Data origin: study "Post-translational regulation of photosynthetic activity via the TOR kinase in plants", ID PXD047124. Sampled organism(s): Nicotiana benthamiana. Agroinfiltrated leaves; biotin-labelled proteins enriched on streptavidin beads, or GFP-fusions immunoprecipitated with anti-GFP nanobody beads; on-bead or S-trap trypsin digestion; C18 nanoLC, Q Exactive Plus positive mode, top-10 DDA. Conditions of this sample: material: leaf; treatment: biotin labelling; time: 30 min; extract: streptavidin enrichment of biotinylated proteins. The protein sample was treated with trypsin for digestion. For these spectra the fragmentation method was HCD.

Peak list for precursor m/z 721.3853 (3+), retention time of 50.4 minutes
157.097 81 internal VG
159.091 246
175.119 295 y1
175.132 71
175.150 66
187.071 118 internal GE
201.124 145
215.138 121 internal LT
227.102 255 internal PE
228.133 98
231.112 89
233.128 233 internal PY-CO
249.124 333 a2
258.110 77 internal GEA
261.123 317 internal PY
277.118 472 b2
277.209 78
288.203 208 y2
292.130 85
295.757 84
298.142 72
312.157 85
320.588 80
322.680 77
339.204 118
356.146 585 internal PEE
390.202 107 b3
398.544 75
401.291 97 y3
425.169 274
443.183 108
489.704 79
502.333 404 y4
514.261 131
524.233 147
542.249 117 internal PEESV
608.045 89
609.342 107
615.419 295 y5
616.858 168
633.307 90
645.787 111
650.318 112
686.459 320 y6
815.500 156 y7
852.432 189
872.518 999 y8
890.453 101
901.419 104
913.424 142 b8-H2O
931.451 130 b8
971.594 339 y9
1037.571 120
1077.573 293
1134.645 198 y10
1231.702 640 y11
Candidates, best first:
1. EFIPEESVPYVGEALTILR (99%)
Elemental formula: C100H156N22O31
Error: +1.6 ppm
Cleavages seen: 13 of 18
Observed mass: 2161.134 Da
Order taken from the database: E1-F2, P4-V8